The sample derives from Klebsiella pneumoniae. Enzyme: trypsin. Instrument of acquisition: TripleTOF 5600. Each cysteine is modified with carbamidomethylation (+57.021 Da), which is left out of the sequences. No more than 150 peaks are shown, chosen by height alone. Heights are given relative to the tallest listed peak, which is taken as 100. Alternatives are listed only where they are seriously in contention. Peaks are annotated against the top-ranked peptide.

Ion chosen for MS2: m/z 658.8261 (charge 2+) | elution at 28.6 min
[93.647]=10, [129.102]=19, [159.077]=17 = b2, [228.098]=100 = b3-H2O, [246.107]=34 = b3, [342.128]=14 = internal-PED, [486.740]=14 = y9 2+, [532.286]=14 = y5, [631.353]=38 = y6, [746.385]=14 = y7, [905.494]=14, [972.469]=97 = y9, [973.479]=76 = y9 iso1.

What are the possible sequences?
  TGSVPEDVSAQAR	99%

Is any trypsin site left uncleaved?
There are none.

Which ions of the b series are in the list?
b2 and b3.

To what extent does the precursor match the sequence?
m/z calculated: 658.8257. Resulting error: +0.6 ppm.

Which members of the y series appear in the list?
y5, y6, y7 and y9.